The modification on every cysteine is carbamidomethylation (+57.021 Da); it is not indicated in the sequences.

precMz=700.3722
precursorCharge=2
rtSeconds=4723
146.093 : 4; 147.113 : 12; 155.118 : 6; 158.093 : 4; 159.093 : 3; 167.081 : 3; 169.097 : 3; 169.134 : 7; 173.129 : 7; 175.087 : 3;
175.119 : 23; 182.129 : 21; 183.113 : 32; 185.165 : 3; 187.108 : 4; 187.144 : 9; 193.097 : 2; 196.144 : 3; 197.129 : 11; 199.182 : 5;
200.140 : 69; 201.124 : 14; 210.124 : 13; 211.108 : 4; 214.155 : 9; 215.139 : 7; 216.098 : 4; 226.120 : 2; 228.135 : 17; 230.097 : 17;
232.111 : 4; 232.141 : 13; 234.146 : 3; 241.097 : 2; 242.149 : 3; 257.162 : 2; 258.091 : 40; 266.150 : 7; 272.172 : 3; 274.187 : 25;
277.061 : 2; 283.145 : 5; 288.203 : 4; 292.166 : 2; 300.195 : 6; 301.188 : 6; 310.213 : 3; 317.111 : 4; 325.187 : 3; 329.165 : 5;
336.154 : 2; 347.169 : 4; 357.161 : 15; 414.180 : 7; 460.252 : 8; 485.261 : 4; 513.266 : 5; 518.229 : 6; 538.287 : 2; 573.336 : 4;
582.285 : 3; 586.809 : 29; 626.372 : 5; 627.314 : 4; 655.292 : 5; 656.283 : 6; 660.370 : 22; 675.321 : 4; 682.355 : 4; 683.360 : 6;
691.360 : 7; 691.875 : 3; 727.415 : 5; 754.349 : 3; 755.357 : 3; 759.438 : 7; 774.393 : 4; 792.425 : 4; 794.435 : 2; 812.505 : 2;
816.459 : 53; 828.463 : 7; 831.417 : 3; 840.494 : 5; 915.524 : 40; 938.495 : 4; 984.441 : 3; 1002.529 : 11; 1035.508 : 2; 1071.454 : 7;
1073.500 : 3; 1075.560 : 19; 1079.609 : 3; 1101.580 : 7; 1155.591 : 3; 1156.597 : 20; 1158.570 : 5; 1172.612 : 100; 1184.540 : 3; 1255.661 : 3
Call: QVPCVGVSIGVER
Chance of being right: 95%
PTMs: only the fixed ones; Chemical formula: C59H102N18O19S; Share of listed intensity explained: 60%; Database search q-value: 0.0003; Observed mass: 1398.730 Da
Fragment assignments:
y1 175.119
y4 460.252
y5 573.336
y6 660.370
y7 759.438
y8 816.459
y9 915.524
y10 1075.560
y10^2 538.287
y11 1172.612
y11^2 586.809
b2 228.135
b3 325.187
y1-17 158.093
y11-17 1155.591
b2-18 210.124
b2-17 211.108
a2 200.140
internal-VS-18 169.097
internal-VP-28 169.134
internal-SI-28 173.129
internal-SI-18 183.113
internal-VS 187.108
internal-VP 197.129
internal-SI 201.124
internal-PC-28 230.097
internal-PC 258.091
internal-VPC 357.161
internal-PCVG 414.180

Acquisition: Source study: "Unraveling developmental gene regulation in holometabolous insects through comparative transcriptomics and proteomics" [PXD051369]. The biological material was derived from Bombyx mori. Developmental time course of the silkworm Bombyx mori covering egg, larval, pupal and adult stages, profiled by paired proteomics and 3' RNA-seq from the same whole-animal samples. Five pooled replicates per timepoint were measured by label-free single-shot proteomics to characterise stage-specific protein dynamics and compare them with transcripts and with Drosophila melanogaster. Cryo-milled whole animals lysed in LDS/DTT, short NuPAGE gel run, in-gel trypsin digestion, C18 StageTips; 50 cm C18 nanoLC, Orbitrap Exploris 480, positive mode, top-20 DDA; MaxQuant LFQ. The sample: material: whole animal; time: egg, freshly laid (white); stage: egg. Protease used: trypsin. Recorded with HCD fragmentation (instrument: Orbitrap Exploris 480).